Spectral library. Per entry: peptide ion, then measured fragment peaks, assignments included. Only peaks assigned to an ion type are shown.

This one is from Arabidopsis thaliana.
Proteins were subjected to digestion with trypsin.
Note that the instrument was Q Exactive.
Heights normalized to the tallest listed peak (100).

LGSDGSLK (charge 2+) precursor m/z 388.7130
129.103 43 <y1-H2O>
130.087 25 <y1-NH3>
143.119 11 <a2>
145.062 2 <internal GS>
147.114 48 <y1>
171.114 16 <b2>
240.136 10 <b3-H2O>
242.079 3 <internal GSD-H2O>
258.147 16 <b3>
260.089 9 <internal GSD>
260.198 17 <y2>
347.232 4 <y3>
355.164 9 <b4-H2O>
373.174 8 <b4>
386.242 3 <y4-H2O>
402.200 3 <a5>
404.253 28 <y4>
412.185 22 <b5-H2O>
430.196 13 <b5>
499.220 7 <b6-H2O>
501.274 2 <y5-H2O>
519.282 9 <y5>
606.314 30 <y6>
645.325 24 <y7-H2O>
663.335 100 <y7>
Confidence: 99%

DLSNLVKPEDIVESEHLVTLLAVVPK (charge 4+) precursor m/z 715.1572
129.103 31 <y1-H2O>
147.114 8 <y1>
201.124 100 <a2>
202.083 12 <internal SN>
226.156 12 <y2-H2O>
228.136 4 <internal NL>
228.172 5 <internal VK>
229.119 26 <b2>
244.167 74 <y2>
298.141 4 <b3-H2O>
315.168 17 <internal LSN>
316.153 4 <b3>
327.205 4 <internal NLV>
342.131 5 <internal PED>
343.235 11 <y3>
414.234 7 <internal SNLV>
442.304 5 <y4>
455.215 4 <internal PEDI>
513.340 8 <y5>
526.257 4 <b5-NH3>
543.280 7 <b5>
625.327 4 <b6-NH3>
626.425 5 <y6>
642.352 4 <b6>
703.418 4 <y13^2>
767.948 7 <y14^2>
817.484 5 <y15^2>
840.560 7 <y8>
877.173 12 <y24^3>
939.633 10 <y9>
1044.590 20 <y19^2>
1051.052 6 <b19-H2O^2>
1052.711 5 <y10>
1108.623 4 <y20^2>
1111.560 6 <b10>
1224.636 3 <b11>
Confidence: 99%